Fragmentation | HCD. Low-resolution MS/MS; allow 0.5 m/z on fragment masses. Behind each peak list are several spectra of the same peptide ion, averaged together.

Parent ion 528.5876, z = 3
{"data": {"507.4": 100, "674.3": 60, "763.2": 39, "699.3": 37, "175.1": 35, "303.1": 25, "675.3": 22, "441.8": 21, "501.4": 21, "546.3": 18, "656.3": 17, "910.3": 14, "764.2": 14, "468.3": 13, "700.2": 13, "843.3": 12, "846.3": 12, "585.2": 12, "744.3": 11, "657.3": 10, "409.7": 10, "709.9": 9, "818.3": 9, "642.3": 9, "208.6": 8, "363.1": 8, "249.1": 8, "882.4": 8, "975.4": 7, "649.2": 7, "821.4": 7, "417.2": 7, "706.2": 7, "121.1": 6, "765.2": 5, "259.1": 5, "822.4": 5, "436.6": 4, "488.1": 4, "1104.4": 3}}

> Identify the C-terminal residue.
It is arginine (R).

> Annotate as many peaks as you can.
175.1 -> y1; 208.6 -> y3^2; 249.1 -> b2; 303.1 -> y2; 468.3 -> y8^2; 585.2 -> b10^2; 649.2 -> b5; 656.3 -> y5-H2O; 674.3 -> y5; 675.3 -> y5 isotope; 706.2 -> b6; 763.2 -> b7; 764.2 -> b7 isotope; 821.4 -> y6; 822.4 -> y6 isotope; 882.4 -> a8; 910.3 -> b8

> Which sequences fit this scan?
TM[Oxidation]REDGGFEEIKR - near certain, 99%

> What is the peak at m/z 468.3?
m/z 468.3 is identified as y8^2, representing the last 8 residues (GGFEEIKR), charge 2+.

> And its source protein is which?
Glutamine synthetase, chloroplastic (GLN2, P25462), residues 307 to 319.

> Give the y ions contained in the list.
y1, y2, y3, y5, y6 and y8.

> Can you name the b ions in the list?
b2, b5, b6, b7, b8 and b10.